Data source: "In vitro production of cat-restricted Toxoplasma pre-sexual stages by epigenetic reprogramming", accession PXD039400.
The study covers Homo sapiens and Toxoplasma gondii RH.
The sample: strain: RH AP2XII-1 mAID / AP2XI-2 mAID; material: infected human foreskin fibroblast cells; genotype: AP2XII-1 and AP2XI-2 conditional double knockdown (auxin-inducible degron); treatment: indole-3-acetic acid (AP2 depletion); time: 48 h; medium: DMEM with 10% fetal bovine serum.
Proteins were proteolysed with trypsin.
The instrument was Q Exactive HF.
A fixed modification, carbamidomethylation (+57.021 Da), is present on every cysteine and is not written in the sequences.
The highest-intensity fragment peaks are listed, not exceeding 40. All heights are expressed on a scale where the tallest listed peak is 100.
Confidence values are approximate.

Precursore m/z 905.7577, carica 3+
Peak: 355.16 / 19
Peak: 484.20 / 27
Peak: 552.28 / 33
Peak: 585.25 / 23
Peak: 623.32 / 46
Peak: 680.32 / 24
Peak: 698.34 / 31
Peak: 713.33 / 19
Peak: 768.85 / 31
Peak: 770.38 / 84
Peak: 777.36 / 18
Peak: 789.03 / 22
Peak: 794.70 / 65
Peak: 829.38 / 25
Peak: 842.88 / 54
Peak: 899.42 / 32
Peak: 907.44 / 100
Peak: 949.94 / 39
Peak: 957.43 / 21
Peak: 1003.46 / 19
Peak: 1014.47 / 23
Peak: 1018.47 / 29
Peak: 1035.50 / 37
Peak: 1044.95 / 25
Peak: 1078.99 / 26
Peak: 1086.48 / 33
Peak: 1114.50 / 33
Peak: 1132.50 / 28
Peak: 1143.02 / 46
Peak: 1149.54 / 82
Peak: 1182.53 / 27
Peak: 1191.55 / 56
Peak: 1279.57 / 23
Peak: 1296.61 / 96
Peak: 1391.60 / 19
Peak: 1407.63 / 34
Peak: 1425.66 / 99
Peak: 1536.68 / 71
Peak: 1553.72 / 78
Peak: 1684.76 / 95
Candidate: YGLPGAEETLMQEFNQHFASGNFK, 99%
Mods: none; Error: +2.9 ppm; Backbone bonds with an ion: 17 of 23; Measured neutral mass: 2714.251 Da; Residues whose order the peaks leave open: Y1-L3, S20-K24
Assignments:
552.28 → y5+
623.32 → y6+
770.38 → y7+
907.44 → y8+
1035.50 → y9+
1149.54 → y10+
1296.61 → y11+
1425.66 → y12+
713.33 → y12++
1553.72 → y13+
777.36 → y13++
1684.76 → y14+
842.88 → y14++
899.42 → y15++
949.94 → y16++
1014.47 → y17++
1078.99 → y18++
1114.50 → y19++
1143.02 → y20++
1191.55 → y21++
794.70 → y21+++
1018.47 → y9-NH3+
1132.50 → y10-NH3+
1279.57 → y11-NH3+
1407.63 → y12-H2O+
1536.68 → y13-NH3+
768.85 → y13-NH3++
1182.53 → y21-H2O++
355.16 → PGAE internal
484.20 → PGAEE internal
585.25 → PGAEET internal